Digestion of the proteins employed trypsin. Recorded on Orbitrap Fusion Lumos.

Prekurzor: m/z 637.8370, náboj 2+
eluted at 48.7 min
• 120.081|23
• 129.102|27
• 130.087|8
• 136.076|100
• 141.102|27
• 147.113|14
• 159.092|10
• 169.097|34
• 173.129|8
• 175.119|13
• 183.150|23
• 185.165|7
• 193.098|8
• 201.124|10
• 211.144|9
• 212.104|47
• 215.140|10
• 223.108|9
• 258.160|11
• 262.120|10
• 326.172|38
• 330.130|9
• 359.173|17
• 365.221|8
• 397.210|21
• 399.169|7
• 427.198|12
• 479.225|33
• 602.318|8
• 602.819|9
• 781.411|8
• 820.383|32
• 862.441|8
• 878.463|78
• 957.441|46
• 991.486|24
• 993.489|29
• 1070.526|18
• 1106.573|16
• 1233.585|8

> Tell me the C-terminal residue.
Lysine, written K.

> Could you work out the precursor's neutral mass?
The value is 1273.659 Da, the product of (m/z − 1.00728) and 2.

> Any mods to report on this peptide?
No, there is none to report.

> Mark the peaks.
147.11: y1
365.22: y3
878.46: y8
993.49: y9
1106.57: y10
602.32: y11(2+)
169.10: b2
397.21: b4
781.41: b8
129.10: y1-18
130.09: y1-17
141.10: a2
326.17: internal-PLD
120.08: F immonium
602.82: y11(2+) iso1

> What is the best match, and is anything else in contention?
{"APLDPSSLEAFK": "99%"}

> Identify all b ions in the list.
b2, b4 and b8.

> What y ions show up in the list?
y1, y3, y8, y9, y10 and y11.

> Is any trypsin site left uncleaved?
No, none.